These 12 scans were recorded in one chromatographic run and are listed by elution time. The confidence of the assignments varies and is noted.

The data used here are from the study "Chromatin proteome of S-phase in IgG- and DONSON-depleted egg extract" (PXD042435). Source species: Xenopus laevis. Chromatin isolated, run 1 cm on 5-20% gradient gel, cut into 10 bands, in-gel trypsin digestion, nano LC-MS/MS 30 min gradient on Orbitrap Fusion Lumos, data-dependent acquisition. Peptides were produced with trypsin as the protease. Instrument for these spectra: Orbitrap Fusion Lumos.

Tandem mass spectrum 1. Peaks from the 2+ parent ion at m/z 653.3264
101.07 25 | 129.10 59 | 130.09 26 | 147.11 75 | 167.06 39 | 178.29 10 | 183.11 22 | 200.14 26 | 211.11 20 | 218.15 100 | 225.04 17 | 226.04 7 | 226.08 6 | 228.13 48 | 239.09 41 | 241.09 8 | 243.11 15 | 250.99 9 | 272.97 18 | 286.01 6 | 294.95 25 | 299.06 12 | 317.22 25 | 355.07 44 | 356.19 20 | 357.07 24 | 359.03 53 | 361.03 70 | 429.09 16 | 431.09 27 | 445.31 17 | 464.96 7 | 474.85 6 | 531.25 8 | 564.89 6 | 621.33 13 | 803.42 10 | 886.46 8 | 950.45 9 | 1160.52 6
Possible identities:
#1 LNQM[+15.9949]DQDKVAK 99%
Formula: C53H92N16O20S
Precursor mass error: -0.9 ppm
Matched intensity: 50%
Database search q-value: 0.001
Observed mass: 1304.638 Da
Matched peaks: 101.07 is Imm-Q, 129.10 is y1-H2O, 130.09 is y1-NH3, 147.11 is y1, 200.14 is a2, 211.11 is b2-NH3, 218.15 is y2, 228.13 is b2, 317.22 is y3, 356.19 is b3, 445.31 is y4, 531.25 is y9-NH3++, 621.33 is prec-CH4SO++, 803.42 is y7, 886.46 is y8-CH4SO, 950.45 is y8

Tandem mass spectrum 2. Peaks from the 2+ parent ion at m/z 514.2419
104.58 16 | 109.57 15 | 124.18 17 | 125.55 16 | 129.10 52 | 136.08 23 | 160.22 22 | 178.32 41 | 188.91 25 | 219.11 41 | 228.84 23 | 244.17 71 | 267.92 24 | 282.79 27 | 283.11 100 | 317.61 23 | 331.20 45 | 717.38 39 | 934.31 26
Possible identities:
#1 M[+15.9949]YGTIDSPK 90%
Formula: C44H70N10O16S
Precursor mass error: +0.0 ppm
Matched intensity: 51%
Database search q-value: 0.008
Observed mass: 1026.469 Da
Matched peaks: 129.10 is y1-H2O, 136.08 is Imm-Y, 244.17 is y2, 283.11 is a2, 331.20 is y3, 717.38 is y7

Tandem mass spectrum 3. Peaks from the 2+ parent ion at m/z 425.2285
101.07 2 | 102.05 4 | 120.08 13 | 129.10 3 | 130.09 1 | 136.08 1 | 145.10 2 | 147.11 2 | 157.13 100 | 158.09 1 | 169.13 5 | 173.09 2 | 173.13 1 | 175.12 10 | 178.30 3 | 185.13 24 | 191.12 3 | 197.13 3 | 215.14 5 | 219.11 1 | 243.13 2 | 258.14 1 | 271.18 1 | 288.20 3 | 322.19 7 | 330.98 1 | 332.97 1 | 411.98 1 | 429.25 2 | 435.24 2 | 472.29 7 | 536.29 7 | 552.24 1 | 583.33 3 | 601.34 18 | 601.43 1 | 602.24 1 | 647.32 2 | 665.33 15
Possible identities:
#1 ALETM[+15.9949]IR 99%
Formula: C35H64N10O12S
Precursor mass error: -0.2 ppm
Matched intensity: 76%
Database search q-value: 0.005
Source protein: Maternal DNA replication licensing factor mcm3 (mmcm3, P49739)
Residues: 617-623
Species: Xenopus laevis
Observed mass: 848.442 Da
Matched peaks: 102.05 is Imm-E, 157.13 is a2, 158.09 is y1-NH3, 175.12 is y1, 185.13 is b2, 215.14 is LE-CO internal, 243.13 is LE internal, 271.18 is y2-NH3, 288.20 is y2, 435.24 is y3, 472.29 is y4-CH4SO, 536.29 is y4, 601.34 is y5-CH4SO, 647.32 is y5-H2O, 665.33 is y5

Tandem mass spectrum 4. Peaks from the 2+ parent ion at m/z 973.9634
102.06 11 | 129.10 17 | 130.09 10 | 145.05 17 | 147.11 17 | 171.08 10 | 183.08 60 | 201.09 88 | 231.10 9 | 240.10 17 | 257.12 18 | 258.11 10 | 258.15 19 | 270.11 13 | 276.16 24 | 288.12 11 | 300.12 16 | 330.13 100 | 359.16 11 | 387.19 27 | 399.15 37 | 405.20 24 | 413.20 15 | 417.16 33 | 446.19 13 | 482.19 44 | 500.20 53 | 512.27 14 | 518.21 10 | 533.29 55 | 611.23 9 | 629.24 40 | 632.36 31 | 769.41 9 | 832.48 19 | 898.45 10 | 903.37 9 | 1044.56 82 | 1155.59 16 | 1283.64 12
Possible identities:
#1 [+42.0106]-SAESTEQQPDTVVKEEK 99%
Formula: C80H131N21O35
Precursor mass error: +0.3 ppm
Matched intensity: 89%
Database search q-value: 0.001
Observed mass: 1945.912 Da
Matched peaks: 102.06 is a1, 129.10 is y1-H2O, 130.09 is y1-NH3, 147.11 is y1, 183.08 is b2-H2O, 201.09 is b2, 231.10 is TE internal, 240.10 is EQ-H2O internal, 257.12 is QQ internal, 258.11 is EQ internal, 258.15 is y2-H2O, 270.11 is AES-H2O internal, 276.16 is y2, 288.12 is AES internal, 330.13 is b3, 359.16 is TEQ internal, 387.19 is y3-H2O, 399.15 is b4-H2O, 405.20 is y3, 413.20 is PDTV internal, 417.16 is b4, 446.19 is STEQ internal, 500.20 is b5-H2O, 512.27 is PDTVV internal, 518.21 is b5, 533.29 is y4, 629.24 is b6-H2O, 632.36 is y5, 832.48 is y7, 903.37 is b8, 1044.56 is y9, 1155.59 is y10-NH3, 1283.64 is y11-NH3

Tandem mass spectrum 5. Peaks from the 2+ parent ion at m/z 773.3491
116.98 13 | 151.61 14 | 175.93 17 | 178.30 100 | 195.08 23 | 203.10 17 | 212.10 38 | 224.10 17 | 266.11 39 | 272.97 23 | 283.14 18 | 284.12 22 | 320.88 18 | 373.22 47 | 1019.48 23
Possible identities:
#1 NPADESWSNATPTR 90%
Formula: C64H96N20O25
Precursor mass error: -1.2 ppm
Matched intensity: 49%
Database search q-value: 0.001
Observed mass: 1544.684 Da
Matched peaks: 195.08 is b2-NH3, 212.10 is b2, 266.11 is b3-NH3, 283.14 is b3, 284.12 is PAD internal, 373.22 is y3, 1019.48 is y9

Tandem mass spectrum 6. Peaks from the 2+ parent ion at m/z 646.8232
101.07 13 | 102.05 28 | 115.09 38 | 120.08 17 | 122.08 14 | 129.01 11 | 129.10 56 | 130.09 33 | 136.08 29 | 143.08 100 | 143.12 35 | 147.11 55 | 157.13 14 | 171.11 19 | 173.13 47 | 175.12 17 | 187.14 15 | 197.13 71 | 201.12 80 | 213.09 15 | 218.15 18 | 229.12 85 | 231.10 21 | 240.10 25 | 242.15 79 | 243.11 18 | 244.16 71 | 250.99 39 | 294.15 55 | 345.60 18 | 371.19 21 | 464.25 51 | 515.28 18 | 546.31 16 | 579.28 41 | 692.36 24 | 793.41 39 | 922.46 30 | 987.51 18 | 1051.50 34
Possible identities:
#1 AAVEETIDGLM[+15.9949]K 99%
Formula: C54H93N13O21S
Precursor mass error: -0.9 ppm
Matched intensity: 67%
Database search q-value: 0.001
Observed mass: 1291.632 Da
Matched peaks: 102.05 is Imm-E, 115.09 is a2, 129.10 is y1-H2O, 130.09 is y1-NH3, 143.08 is b2, 143.12 is AV-CO internal, 147.11 is y1, 171.11 is AV internal, 201.12 is VE-CO internal, 213.09 is ET-H2O internal, 229.12 is VE internal, 231.10 is ET internal, 242.15 is b3, 294.15 is y2, 371.19 is b4, 464.25 is y4, 515.28 is y5-CH4SO, 579.28 is y5, 692.36 is y6, 793.41 is y7, 922.46 is y8, 1051.50 is y9

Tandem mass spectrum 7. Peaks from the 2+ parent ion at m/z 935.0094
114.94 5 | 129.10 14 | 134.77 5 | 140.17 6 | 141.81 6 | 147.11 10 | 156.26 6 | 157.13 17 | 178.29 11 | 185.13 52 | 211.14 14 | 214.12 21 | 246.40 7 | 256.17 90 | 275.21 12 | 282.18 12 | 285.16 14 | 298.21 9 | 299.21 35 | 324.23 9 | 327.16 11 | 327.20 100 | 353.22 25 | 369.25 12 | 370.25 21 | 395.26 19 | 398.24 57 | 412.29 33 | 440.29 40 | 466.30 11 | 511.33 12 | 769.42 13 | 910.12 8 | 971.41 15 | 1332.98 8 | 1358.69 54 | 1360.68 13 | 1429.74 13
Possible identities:
#1 LAAALAPSIYEHEDIKK 99%
Formula: C85H137N21O26
Precursor mass error: -0.1 ppm
Matched intensity: 68%
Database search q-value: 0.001
Observed mass: 1868.004 Da
Matched peaks: 129.10 is y1-H2O, 147.11 is y1, 157.13 is a2, 185.13 is b2, 214.12 is AAA internal, 256.17 is b3, 275.21 is y2, 282.18 is LAP internal, 299.21 is a4, 327.20 is b4, 353.22 is ALAP internal, 412.29 is a5, 440.29 is b5, 511.33 is b6, 769.42 is y6, 1358.69 is y11, 1429.74 is y12

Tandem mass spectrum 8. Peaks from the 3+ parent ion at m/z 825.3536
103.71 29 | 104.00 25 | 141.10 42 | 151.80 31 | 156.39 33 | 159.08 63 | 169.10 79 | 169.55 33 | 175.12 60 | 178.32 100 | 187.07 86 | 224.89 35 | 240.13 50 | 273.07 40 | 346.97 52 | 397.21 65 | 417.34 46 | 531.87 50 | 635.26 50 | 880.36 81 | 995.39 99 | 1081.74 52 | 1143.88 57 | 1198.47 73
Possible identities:
#1 DAGEFAHHDFAPALDSGTSEEDR 90%
Formula: C104H148N30O41
Precursor mass error: -1.2 ppm
Matched intensity: 42%
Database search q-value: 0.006
Observed mass: 2473.039 Da
Matched peaks: 159.08 is a2, 175.12 is y1, 187.07 is b2, 240.13 is APA internal, 397.21 is PALD internal, 635.26 is y5, 880.36 is y8, 995.39 is y9

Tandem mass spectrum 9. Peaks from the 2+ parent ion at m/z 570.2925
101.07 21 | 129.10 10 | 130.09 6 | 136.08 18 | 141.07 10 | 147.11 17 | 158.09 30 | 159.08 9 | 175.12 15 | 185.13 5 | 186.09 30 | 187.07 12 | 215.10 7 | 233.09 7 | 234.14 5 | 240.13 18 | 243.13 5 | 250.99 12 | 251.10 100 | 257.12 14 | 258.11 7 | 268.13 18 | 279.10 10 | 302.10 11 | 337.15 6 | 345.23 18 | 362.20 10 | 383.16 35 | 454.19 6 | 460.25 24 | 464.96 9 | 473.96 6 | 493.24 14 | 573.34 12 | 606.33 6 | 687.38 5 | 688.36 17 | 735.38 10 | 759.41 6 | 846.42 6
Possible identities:
#1 NAAIM[+15.9949]EIFSK 90%
Formula: C50H82N12O16S
Precursor mass error: +1.1 ppm
Matched intensity: 19%
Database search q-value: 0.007
Observed mass: 1138.570 Da
Matched peaks: 129.10 is y1-H2O, 130.09 is y1-NH3, 147.11 is y1, 158.09 is a2, 186.09 is b2, 234.14 is y2, 257.12 is b3

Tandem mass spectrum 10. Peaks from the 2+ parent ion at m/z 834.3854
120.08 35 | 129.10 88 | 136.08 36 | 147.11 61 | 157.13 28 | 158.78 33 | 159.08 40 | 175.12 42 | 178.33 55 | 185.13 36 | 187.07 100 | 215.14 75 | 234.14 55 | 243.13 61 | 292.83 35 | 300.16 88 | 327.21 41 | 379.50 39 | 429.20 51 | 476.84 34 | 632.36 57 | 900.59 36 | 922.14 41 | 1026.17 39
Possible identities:
#1 DALEFSEDEPTSISK 90%
Formula: C71H110N16O30
Precursor mass error: -0.7 ppm
Matched intensity: 64%
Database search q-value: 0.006
Observed mass: 1666.756 Da
Matched peaks: 120.08 is Imm-F, 129.10 is y1-H2O, 147.11 is y1, 157.13 is AL-CO internal, 159.08 is a2, 185.13 is AL internal, 187.07 is b2, 215.14 is LE-CO internal, 234.14 is y2, 243.13 is LE internal, 300.16 is b3, 429.20 is b4, 632.36 is y6

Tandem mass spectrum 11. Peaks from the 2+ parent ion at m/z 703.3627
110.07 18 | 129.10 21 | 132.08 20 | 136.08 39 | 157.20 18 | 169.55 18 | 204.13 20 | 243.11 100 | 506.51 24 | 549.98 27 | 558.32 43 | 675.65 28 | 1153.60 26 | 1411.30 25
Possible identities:
#1 NQLLM[+15.9949]MTPGSIGK 60%
#2 NQLLMM[+15.9949]TPGSIGK 30%
Positional isomers that this scan does not fully resolve.
Observed mass: 1404.711 Da
Matched peaks for the leading candidate: 129.10 is y1-H2O, 204.13 is y2, 243.11 is b2, 558.32 is y6

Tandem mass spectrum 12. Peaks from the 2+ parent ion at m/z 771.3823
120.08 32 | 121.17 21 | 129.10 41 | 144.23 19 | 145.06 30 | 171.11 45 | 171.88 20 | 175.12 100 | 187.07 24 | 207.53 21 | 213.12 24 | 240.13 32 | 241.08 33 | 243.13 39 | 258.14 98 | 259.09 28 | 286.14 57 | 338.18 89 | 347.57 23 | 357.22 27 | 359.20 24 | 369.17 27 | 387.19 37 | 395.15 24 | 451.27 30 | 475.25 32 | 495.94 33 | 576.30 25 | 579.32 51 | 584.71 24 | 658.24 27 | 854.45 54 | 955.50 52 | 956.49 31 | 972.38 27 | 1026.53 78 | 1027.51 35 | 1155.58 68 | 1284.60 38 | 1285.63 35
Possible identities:
#1 SGLEEATFQQIYR 99%
Formula: C68H104N18O23
Precursor mass error: -1.4 ppm
Matched intensity: 59%
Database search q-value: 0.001
Observed mass: 1540.750 Da
Matched peaks: 120.08 is Imm-F, 145.06 is b2, 171.11 is GL internal, 175.12 is y1, 240.13 is b3-H2O, 241.08 is EE-H2O internal, 243.13 is LE internal, 258.14 is b3, 259.09 is EE internal, 338.18 is y2, 369.17 is b4-H2O, 387.19 is b4, 451.27 is y3, 579.32 is y4, 854.45 is y6, 955.50 is y7, 1026.53 is y8, 1155.58 is y9